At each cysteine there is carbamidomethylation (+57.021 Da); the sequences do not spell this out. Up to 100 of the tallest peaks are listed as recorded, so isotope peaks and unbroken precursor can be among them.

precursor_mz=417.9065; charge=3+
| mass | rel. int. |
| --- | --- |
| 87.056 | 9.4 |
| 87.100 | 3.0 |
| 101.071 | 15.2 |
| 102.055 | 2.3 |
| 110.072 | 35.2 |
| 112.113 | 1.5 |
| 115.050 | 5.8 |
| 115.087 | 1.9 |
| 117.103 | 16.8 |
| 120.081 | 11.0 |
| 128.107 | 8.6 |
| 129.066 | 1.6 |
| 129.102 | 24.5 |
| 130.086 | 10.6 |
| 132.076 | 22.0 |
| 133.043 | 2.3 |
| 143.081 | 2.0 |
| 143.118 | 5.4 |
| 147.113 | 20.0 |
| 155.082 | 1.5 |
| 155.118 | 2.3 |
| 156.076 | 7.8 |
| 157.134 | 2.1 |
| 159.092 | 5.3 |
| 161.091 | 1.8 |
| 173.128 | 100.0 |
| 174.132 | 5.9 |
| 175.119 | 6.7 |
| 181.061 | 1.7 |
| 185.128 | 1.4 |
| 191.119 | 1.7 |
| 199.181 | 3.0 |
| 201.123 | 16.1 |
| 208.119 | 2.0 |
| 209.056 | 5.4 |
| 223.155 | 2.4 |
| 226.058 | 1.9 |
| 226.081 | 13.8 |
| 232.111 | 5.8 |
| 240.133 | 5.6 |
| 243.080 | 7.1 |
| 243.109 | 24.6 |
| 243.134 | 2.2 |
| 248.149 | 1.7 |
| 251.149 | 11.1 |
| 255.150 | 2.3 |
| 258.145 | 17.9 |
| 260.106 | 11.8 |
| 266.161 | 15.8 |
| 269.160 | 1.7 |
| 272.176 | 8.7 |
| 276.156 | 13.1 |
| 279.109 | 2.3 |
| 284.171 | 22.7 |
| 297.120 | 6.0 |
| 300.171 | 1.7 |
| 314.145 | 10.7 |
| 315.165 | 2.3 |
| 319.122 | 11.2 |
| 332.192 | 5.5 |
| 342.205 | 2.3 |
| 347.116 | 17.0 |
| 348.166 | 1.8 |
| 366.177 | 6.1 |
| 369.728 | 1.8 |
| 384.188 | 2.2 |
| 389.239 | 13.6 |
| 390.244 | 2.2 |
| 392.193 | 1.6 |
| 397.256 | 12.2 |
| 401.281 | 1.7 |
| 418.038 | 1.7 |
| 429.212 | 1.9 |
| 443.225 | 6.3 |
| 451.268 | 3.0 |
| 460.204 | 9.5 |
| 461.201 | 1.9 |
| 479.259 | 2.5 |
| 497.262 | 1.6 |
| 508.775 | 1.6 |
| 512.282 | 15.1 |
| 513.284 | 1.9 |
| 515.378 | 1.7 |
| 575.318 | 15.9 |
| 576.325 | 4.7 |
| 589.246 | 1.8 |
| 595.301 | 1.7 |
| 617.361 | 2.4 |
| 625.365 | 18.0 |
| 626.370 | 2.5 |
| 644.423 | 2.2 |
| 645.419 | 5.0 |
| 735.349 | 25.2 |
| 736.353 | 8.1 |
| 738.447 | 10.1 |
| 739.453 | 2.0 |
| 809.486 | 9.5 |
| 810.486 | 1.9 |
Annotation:
* 87.056 = N immonium
* 101.071 = Q immonium
* 110.072 = H immonium
* 129.102 = y1-H2O
* 130.086 = y1-NH3
* 147.113 = y1
* 173.128 = a2
* 174.132 = a2 13C
* 201.123 = b2
* 266.161 = y2-H2O
* 284.171 = y2
* 314.145 = int. NQA
* 315.165 = b3
* 366.177 = int. DLH
* 369.728 = y6^2
* 397.256 = y3
* 443.225 = b4
* 479.259 = int. LDLH
* 512.282 = y4
* 513.284 = y4 13C
* 625.365 = y5
* 626.370 = y5 13C
* 738.447 = y6
* 739.453 = y6 13C
* 809.486 = y7
* 810.486 = y7 13C
Top hit: TVNQALLDLHK
ID confidence: near certain, 99%
Lower-ranked matches: n/a
Modified residues: none | Explained intensity: 48% | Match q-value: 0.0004 | Species: Dreissena polymorpha

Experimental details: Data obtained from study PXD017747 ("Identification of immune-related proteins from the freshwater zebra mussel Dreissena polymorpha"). The sample analysed here came from Dreissena polymorpha. Digested with trypsin. Instrument for these spectra: Q Exactive HF.